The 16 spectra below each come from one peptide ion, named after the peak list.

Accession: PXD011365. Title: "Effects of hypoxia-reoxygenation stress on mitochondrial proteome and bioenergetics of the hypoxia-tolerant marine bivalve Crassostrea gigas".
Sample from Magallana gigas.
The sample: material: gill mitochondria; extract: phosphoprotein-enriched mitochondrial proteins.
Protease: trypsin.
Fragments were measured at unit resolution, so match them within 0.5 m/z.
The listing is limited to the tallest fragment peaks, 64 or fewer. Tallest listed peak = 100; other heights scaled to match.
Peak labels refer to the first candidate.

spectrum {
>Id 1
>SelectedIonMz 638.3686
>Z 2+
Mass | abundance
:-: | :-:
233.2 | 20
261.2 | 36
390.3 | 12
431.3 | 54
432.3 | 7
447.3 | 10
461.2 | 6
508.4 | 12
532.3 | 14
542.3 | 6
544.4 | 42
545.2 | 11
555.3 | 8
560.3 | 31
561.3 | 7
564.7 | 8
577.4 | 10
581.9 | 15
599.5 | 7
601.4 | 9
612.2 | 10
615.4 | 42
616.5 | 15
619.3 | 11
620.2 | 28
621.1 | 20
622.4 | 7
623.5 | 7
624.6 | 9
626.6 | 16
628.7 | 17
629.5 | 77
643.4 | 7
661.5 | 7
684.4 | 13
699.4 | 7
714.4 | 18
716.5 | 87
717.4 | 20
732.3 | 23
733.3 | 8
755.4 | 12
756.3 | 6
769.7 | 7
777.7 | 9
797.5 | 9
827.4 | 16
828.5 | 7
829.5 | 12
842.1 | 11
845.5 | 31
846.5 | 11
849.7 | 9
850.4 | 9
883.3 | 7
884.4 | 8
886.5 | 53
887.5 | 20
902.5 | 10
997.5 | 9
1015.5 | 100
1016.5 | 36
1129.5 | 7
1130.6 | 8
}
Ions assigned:
- y4, 431.3
- y5 +L, 544.4
- y6 +A, 615.4
- y7 +T, 716.5
- y8 +L, 829.5
- y9 +G, 886.5
- y10 +E, 1015.5
- y10^2, 508.4
- y11^2 +F, 581.9
- b3 +IFE, 390.3
- b4 +G, 447.3
- b5 +L, 560.3
- b6 +T, 661.5
- b7 +A, 732.3
- b8 +L, 845.5
- b9 +G, 902.5
- y7-17, 699.4
- b5-18, 542.3
- b6-18, 643.4
- b7-18, 714.4
- b8-18, 827.4
- a2, 233.2
- a5, 532.3
- y2 or b2, 261.2
- b10-18 or y10-18, 997.5
- precursor-18^2, 629.5
- y4 isotope, 432.3
- y5 isotope, 545.2
- b5 isotope, 561.3
- y6 isotope, 616.5
- y7 isotope, 717.4
- b7 isotope, 733.3
- b8-18 isotope, 828.5
- b8 isotope, 846.5
- y9 isotope, 887.5
- y10 isotope, 1016.5
Best match: IFEGLTALGLNK (99%)

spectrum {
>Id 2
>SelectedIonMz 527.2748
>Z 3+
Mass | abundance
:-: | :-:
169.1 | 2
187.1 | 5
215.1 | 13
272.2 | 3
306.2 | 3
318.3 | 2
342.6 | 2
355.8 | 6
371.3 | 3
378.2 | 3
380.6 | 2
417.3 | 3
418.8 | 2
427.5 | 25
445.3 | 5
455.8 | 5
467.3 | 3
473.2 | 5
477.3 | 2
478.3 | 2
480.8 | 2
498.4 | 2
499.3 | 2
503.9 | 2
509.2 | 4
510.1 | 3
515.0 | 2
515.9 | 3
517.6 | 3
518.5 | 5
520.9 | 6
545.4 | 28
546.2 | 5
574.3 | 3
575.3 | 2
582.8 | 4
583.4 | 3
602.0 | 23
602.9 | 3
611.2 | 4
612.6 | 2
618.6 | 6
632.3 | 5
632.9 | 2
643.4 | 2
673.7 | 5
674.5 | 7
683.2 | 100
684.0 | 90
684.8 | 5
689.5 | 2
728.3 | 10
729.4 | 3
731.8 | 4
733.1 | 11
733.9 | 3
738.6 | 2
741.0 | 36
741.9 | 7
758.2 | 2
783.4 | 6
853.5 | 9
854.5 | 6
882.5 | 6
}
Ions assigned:
- y4, 445.3
- y5 +E, 574.3
- y7^2 +FD, 418.8
- y8^2 +P, 467.3
- y9^2 +R, 545.4
- y10^2 +I, 602.0
- y11^2 +Y, 683.2
- y12^2 +D, 741.0
- b2 +VD, 215.1
- b3 +Y, 378.2
- b4-18, 473.2
- a2, 187.1
Best match: VDYIRPFDEANLK (99%)

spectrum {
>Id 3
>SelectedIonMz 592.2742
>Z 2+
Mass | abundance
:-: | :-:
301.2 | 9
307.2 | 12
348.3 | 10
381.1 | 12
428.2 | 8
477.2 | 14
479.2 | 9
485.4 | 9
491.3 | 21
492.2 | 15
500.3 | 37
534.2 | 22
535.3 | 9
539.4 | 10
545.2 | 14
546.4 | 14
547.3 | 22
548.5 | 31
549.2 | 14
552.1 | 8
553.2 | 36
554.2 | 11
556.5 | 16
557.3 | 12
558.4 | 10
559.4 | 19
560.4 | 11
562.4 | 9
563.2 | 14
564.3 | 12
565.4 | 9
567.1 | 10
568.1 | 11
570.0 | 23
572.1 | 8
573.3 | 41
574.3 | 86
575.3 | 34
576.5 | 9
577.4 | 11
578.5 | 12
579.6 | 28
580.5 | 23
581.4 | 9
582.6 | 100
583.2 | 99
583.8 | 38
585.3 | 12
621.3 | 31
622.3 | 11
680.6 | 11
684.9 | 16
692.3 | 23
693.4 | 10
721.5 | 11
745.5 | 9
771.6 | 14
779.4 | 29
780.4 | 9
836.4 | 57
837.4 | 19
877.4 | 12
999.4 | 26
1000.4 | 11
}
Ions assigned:
- y2 +C[Carbamidomethyl]K, 307.2
- y4 +AV, 477.2
- y5 +G, 534.2
- y6 +S, 621.3
- y7 +A, 692.3
- y8 +S, 779.4
- y9 +G, 836.4
- y10 +Y, 999.4
- y10^2, 500.3
- b3 +SPY, 348.3
- b5 +GS, 492.2
- b6 +A, 563.2
- b10, 877.4
- precursor-18^2, 583.2
- y5 isotope, 535.3
- y6 isotope, 622.3
- y7 isotope, 693.4
- y8 isotope, 780.4
- y9 isotope, 837.4
- y10 isotope, 1000.4
Best match: SPYGSASGAVC[Carbamidomethyl]K (99%)

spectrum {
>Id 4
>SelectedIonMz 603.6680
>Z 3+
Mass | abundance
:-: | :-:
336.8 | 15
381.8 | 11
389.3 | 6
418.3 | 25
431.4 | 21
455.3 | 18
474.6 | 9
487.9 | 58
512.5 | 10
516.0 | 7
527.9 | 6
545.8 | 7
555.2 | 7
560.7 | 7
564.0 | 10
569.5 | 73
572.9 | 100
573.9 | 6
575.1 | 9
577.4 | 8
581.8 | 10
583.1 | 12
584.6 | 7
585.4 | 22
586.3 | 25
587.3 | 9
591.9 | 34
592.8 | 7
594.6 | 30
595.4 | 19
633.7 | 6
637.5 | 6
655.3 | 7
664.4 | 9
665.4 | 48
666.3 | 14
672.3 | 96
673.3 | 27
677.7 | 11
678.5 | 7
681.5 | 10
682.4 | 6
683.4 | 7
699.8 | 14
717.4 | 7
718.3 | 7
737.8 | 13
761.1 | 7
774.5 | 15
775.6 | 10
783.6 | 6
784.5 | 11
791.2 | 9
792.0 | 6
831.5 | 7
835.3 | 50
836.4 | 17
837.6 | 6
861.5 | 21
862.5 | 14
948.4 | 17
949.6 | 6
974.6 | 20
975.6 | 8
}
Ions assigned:
- y5, 575.1
- y6 +P, 672.3
- y6^2, 336.8
- y7 +Y, 835.3
- y7^2, 418.3
- y8 +L, 948.4
- y8^2, 474.6
- y10^2 +PV, 572.9
- y12^2 +PI, 677.7
- y14^2 +NV, 784.5
- b4, 455.3
- b6 +PI, 665.4
- b8 +PV, 861.5
- b8^2, 431.4
- b9 +L, 974.6
- b9^2, 487.9
- b10^2 +Y, 569.5
- y6-17, 655.3
- y10-18^2, 564.0
- b6 isotope, 666.3
- y6 isotope, 673.3
- y7 isotope, 836.4
- b8 isotope, 862.5
- y8 isotope, 949.6
- b9 isotope, 975.6
Best match: IQNVPIPVLYPQDANK (90%)

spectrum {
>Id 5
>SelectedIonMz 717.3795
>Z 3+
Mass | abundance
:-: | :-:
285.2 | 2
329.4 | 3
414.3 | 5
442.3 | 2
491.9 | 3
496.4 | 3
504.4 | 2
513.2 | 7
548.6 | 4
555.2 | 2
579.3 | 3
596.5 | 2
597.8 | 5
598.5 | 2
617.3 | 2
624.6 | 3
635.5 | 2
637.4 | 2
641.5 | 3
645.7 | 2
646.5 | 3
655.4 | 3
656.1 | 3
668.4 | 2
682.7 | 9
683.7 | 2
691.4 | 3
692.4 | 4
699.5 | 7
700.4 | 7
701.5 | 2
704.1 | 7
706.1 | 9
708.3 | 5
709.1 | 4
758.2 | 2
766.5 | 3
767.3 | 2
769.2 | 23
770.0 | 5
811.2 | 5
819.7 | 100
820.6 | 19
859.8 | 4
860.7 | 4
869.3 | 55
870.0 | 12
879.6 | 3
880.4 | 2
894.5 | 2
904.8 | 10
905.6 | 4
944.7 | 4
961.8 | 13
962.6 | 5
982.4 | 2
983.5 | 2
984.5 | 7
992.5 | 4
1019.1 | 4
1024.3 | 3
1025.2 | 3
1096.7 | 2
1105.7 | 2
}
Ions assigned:
- y4, 504.4
- y5 +I, 617.3
- y11^2, 655.4
- y13^2 +LN, 769.2
- y14^2 +T, 819.7
- y15^2 +V, 869.3
- y16^2 +A, 904.8
- y17^2 +N, 961.8
- y18^2 +D, 1019.1
- b4, 414.3
- b5 +V, 513.2
Best match: LDNAVTLNDVINNHIDTLR (99%)

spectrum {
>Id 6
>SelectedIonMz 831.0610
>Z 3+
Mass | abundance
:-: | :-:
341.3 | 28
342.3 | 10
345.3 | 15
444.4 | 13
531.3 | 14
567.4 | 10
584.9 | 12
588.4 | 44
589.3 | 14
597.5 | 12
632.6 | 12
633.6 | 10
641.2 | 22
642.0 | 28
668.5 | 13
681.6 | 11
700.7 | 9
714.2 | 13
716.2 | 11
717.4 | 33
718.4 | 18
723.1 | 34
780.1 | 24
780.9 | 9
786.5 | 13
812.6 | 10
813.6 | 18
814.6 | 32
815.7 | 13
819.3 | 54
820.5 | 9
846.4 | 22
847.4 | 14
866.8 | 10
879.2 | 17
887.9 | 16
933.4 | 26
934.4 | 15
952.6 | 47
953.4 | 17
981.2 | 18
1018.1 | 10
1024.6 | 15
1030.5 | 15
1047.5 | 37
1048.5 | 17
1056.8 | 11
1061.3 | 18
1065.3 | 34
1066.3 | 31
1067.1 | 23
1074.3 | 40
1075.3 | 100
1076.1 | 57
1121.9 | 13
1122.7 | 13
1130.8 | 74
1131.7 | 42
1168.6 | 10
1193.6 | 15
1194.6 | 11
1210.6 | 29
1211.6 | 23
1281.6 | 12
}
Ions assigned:
- y3 +LGR, 345.3
- y4 +V, 444.4
- y5 +S, 531.3
- y6 +G, 588.4
- y7 +E, 717.4
- y8 +E, 846.4
- y9 +S, 933.4
- y10 +N, 1047.5
- y11 +Y, 1210.6
- y14^2 +TFL, 786.5
- b9, 1168.6
- b9^2, 584.9
- b10 +L, 1281.6
- b10^2, 641.2
- b11^2 +Y, 723.1
- b12^2 +N, 780.1
- b14^2 +SE, 887.9
- b15^2 +E, 952.6
- b16^2 +G, 981.2
- b17^2 +S, 1024.6
- b18^2 +V, 1074.3
- b19^2 +L, 1130.8
- y10-17, 1030.5
- b13-18^2, 814.6
- y6 isotope, 589.3
- y7 isotope, 718.4
- y8 isotope, 847.4
- y9 isotope, 934.4
- y10 isotope, 1048.5
- y11 isotope, 1211.6
Best match: QRVNDFC[Carbamidomethyl]TFLYNSEEGSVLGR (99%)

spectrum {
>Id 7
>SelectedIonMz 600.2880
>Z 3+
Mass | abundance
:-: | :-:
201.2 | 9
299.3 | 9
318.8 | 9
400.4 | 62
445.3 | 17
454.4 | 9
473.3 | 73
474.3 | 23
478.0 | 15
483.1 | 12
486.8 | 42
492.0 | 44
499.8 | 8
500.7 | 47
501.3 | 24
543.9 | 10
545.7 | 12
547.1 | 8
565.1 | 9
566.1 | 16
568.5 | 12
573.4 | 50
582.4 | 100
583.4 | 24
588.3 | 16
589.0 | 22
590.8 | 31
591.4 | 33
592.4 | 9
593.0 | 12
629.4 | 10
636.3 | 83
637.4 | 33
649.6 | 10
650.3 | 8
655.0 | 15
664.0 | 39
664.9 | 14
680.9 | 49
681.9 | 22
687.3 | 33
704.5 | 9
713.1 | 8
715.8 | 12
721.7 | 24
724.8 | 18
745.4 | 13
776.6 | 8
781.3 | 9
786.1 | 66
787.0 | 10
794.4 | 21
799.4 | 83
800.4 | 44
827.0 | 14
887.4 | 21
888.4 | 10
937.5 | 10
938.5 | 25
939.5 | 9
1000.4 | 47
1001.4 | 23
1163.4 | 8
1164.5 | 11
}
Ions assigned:
- y4, 473.3
- y5 +Y, 636.3
- y5^2, 318.8
- y6 +Y, 799.4
- y6^2, 400.4
- y12^2, 721.7
- y13^2 +E, 786.1
- b8, 887.4
- b9 +L, 1000.4
- b9^2, 500.7
- b10 +Y, 1163.4
- b10^2, 582.4
- b11^2 +Y, 664.0
- b13^2 +PQ, 776.6
- b14^2 +T, 827.0
- y6-18, 781.3
- b10-18^2, 573.4
- a2, 201.2
- y4 isotope, 474.3
- y5 isotope, 637.4
- y6 isotope, 800.4
- b8 isotope, 888.4
- b9 isotope, 1001.4
Best match: DLENKDDGLYYPQTK (99%)

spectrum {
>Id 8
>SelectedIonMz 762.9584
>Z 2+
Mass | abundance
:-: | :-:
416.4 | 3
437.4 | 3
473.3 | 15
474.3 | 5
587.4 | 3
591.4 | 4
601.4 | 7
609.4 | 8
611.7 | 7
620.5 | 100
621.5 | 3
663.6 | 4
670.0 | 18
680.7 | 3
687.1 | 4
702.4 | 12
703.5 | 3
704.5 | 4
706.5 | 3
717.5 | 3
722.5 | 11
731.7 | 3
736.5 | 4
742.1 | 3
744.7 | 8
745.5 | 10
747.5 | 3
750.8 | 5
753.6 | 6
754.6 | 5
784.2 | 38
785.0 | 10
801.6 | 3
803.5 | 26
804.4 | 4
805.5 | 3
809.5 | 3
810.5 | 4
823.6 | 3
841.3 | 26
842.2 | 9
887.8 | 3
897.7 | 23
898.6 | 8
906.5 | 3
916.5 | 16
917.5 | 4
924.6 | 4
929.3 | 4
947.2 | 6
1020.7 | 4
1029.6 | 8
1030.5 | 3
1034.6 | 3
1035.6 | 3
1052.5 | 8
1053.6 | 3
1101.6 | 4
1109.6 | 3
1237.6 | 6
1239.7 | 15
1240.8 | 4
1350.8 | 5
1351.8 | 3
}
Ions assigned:
- y3 +QIR, 416.4
- y4 +G, 473.3
- y5 +Q, 601.4
- y6 +T, 702.4
- y7 +T, 803.5
- y8 +I, 916.5
- y9 +L, 1029.6
- y11 +PI, 1239.7
- y11^2, 620.5
- y12^2 +V, 670.0
- b6, 609.4
- b7 +I, 722.5
- b8 +T, 823.6
- b9 +T, 924.6
- b11 +QG, 1109.6
- b12 +Q, 1237.6
- b13 +I, 1350.8
- b6-18, 591.4
- b7-18, 704.5
- b9-18, 906.5
- b10-18, 1034.6
- y4 isotope, 474.3
- y6 isotope, 703.5
- y7 isotope, 804.4
- y8 isotope, 917.5
- y9 isotope, 1030.5
- y11 isotope, 1240.8
- b13 isotope, 1351.8
Best match: SVVPILITTQGQIR (99%)

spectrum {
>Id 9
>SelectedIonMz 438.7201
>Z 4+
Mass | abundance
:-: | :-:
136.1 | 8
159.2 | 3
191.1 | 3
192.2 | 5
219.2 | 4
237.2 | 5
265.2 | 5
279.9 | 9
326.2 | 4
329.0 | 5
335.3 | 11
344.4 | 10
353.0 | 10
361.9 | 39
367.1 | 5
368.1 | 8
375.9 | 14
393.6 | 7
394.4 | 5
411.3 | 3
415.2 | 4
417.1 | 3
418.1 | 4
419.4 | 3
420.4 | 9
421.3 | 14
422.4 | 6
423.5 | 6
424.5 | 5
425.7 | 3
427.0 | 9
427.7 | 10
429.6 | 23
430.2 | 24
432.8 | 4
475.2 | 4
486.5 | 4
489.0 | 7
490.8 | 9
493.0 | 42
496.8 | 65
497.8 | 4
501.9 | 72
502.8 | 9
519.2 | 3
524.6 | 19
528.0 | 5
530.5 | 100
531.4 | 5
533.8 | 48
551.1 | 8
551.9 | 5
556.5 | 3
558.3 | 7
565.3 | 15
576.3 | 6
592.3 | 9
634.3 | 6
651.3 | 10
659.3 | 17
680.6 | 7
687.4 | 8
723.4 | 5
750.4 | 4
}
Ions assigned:
- y3 +FVR, 421.3
- y4 +H, 558.3
- y4^2, 279.9
- y5 +E, 687.4
- y5^2, 344.4
- y8^2 +ESV, 501.9
- y9^2 +V, 551.1
- y11^2 +EE, 680.6
- y12^3 +K, 496.8
- y13^3 +T, 530.5
- b2 +YT, 265.2
- b5 +KEE, 651.3
- b6 +V, 750.4
- b6^2, 375.9
- a2, 237.2
Best match: YTKEEVESVEHFVR (99%)

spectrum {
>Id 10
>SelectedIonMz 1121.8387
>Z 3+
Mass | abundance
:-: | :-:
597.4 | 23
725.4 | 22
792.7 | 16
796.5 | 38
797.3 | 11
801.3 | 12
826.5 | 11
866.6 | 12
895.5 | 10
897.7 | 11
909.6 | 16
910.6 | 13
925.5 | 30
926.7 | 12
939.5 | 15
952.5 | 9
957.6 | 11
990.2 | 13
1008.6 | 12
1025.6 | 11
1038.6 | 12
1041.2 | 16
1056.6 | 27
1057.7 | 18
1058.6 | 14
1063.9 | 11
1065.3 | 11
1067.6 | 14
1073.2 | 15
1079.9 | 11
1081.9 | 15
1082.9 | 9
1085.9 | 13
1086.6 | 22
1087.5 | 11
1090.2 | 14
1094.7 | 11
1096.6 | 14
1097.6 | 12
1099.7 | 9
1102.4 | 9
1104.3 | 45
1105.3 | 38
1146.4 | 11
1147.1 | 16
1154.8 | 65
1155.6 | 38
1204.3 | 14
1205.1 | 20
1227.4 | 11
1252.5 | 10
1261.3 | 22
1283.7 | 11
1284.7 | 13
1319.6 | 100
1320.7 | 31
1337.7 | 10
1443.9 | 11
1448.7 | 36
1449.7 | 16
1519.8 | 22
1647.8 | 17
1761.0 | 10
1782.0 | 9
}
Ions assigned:
- y6, 725.4
- y8 +GL, 895.5
- y9 +G, 952.5
- y12 +GC[Carbamidomethyl]N, 1283.7
- y15^2 +GNE, 792.7
- y17^2 +SF, 909.6
- y21^2, 1154.8
- y22^2 +V, 1204.3
- b9, 957.6
- b10 +V, 1056.6
- b19^2, 1041.2
- b8-18, 826.5
- b9-18, 939.5
- b10-18, 1038.6
- b10 isotope, 1057.7
Best match: LVSLSESQLVDC[Carbamidomethyl]SQSFGNEGC[Carbamidomethyl]NGGLMDNAFK (90%)

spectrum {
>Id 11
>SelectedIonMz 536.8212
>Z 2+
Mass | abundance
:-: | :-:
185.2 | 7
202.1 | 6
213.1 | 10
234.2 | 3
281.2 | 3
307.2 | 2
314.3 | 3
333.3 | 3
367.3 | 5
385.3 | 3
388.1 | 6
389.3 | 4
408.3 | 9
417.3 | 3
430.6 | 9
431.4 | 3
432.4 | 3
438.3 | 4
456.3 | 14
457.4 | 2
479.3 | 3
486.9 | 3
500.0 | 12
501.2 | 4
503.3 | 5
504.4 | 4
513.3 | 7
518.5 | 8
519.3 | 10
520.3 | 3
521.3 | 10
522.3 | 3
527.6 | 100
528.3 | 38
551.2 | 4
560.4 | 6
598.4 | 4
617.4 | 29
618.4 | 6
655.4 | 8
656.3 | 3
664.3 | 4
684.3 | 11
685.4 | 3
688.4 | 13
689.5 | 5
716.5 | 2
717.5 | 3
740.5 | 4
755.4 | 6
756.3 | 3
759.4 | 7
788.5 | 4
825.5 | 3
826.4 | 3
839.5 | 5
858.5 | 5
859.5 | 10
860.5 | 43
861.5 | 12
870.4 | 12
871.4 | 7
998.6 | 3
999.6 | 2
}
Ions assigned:
- y2 +SK, 234.2
- y3 +V, 333.3
- y4 +V, 432.4
- y5 +A, 503.3
- y6 +G, 560.4
- y7 +G, 617.4
- y8 +A, 688.4
- y9 +A, 759.4
- y10 +T, 860.5
- b2 +IV, 213.1
- b3 +T, 314.3
- b4 +A, 385.3
- b5 +A, 456.3
- b6 +G, 513.3
- b9 +GAV, 740.5
- b10 +V, 839.5
- b4-18, 367.3
- b5-18, 438.3
- a2, 185.2
- precursor-18^2, 527.6
- b5 isotope, 457.4
- y7 isotope, 618.4
- y8 isotope, 689.5
- y10 isotope, 861.5
Best match: IVTAAGGAVVSK (99%)

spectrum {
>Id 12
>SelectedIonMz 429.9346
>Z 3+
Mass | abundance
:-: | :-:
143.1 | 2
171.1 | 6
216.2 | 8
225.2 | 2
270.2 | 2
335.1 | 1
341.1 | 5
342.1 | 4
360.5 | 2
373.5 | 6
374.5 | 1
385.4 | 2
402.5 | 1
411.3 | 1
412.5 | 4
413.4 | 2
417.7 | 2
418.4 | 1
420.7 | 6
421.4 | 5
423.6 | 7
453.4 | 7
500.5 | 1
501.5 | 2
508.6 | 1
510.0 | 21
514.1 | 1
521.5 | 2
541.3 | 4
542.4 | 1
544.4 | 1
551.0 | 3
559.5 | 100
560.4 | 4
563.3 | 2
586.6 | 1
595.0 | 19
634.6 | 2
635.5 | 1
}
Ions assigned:
- y5, 541.3
- y8^2 +NHL, 453.4
- y9^2 +L, 510.0
- y10^2 +V, 559.5
- y10^3, 373.5
- y11^2 +A, 595.0
- b2 +VA, 171.1
- a2, 143.1
- y5 isotope, 542.4
Best match: VAVLNHLGVLPR (99%)

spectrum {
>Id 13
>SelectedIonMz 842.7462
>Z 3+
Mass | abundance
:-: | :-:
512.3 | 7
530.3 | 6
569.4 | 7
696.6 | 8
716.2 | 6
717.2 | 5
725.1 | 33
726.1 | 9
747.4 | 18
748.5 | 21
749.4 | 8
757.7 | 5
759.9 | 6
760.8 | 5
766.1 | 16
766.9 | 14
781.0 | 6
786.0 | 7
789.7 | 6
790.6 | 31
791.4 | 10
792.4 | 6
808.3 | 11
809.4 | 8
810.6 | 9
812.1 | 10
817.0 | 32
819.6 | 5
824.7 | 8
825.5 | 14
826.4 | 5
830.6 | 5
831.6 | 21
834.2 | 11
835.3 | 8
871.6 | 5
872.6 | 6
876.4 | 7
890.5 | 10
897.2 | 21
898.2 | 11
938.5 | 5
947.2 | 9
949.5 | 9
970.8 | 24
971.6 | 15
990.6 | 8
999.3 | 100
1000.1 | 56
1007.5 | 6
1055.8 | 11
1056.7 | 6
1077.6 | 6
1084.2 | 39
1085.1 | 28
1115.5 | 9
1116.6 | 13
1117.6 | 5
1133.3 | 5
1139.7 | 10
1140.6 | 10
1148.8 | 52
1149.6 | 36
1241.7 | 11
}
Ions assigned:
- y6, 748.5
- y8 +NS, 949.5
- y9 +Q, 1077.6
- y12^2 +GKE, 696.6
- y13^2 +G, 725.1
- y14^2 +M, 790.6
- y16^2 +NV, 897.2
- y17^2 +F, 970.8
- y18^2 +G, 999.3
- y19^2 +L, 1055.8
- y20^2 +G, 1084.2
- y21^2 +E, 1148.8
- y21^3, 766.1
- b5, 530.3
- b18^2, 938.5
- b21^2 +IYI, 1133.3
- y21-18^2, 1139.7
- b5-18, 512.3
- y6 isotope, 749.4
Best match: TEEGLGFNVMGGKEQNSPIYISR (99%)

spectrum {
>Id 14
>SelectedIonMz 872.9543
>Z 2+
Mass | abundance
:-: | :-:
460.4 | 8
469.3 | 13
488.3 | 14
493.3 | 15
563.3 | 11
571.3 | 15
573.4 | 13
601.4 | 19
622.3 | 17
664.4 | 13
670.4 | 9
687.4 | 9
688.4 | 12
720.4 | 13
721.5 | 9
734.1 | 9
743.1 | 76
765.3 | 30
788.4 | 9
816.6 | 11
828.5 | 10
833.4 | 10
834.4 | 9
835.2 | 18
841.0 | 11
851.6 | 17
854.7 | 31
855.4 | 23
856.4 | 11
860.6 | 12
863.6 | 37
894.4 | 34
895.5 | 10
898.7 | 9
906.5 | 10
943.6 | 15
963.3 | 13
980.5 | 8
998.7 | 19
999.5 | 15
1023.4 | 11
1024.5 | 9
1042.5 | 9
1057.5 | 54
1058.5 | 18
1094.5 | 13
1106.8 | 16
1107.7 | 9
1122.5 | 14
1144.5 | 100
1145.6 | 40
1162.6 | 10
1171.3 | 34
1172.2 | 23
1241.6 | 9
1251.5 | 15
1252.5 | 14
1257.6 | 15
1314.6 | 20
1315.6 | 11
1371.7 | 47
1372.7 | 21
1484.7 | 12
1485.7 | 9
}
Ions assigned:
- y5, 563.3
- y6 +T, 664.4
- y7 +T, 765.3
- y8 +E, 894.4
- y9 +Y, 1057.5
- y10 +S, 1144.5
- y11 +L, 1257.6
- y12 +G, 1314.6
- y13 +G, 1371.7
- y14 +I, 1484.7
- y14^2, 743.1
- y15^2 +F, 816.6
- b5, 488.3
- b6 +L, 601.4
- b7 +S, 688.4
- b8 +Y, 851.6
- b9 +E, 980.5
- b7-18, 670.4
- b8-18, 833.4
- a6, 573.4
- precursor-18^2, 863.6
- y8 isotope, 895.5
- y9 isotope, 1058.5
- y10 isotope, 1145.6
- y12 isotope, 1315.6
- y13 isotope, 1372.7
Best match: LFIGGLSYETTDSTLK (99%)

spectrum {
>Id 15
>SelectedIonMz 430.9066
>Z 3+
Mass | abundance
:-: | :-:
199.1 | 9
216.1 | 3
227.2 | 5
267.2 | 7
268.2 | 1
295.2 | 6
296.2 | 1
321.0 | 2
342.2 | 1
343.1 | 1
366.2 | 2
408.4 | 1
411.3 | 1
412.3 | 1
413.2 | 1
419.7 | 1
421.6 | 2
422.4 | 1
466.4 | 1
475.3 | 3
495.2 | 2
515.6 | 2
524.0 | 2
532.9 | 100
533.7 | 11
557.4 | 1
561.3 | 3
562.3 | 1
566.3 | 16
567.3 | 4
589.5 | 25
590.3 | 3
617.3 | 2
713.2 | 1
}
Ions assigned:
- y5, 561.3
- y8^2 +QFI, 475.3
- y9^2 +D, 532.9
- y10^2 +L, 589.5
- b2 +LL, 227.2
- b5 +DQF, 617.3
- a2, 199.1
- y5 isotope, 562.3
Best match: LLDQFINDGKK (99%)

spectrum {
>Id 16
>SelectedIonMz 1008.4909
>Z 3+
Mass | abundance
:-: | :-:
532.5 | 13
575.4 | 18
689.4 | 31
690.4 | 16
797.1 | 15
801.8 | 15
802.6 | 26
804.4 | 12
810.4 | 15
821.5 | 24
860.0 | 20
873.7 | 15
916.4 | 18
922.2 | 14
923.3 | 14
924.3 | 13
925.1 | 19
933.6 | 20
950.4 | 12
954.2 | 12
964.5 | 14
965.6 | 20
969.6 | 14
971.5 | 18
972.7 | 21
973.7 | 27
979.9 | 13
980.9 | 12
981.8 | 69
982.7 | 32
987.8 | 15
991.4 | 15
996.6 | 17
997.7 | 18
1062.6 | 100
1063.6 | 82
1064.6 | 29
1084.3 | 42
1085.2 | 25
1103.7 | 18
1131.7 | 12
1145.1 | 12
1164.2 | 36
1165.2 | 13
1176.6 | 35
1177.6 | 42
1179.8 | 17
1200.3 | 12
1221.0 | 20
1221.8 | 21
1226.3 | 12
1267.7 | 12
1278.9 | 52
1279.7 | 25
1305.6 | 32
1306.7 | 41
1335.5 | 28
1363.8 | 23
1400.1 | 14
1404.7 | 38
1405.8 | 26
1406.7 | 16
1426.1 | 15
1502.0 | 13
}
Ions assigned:
- y5, 575.4
- y6 +N, 689.4
- y7 +L, 802.6
- y8 +Y, 965.6
- y9 +P, 1062.6
- y10 +N, 1176.6
- y11 +E, 1305.6
- y12 +V, 1404.7
- y16^2, 954.2
- b15^2, 860.0
- b17^2 +EN, 981.8
- b17-18^2, 972.7
- b14^2 or y14^2, 810.4
- y6 isotope, 690.4
- y9 isotope, 1063.6
Best match: LGKPDEFAQMC[Carbamidomethyl]QTIVENPYLNGETIR (90%)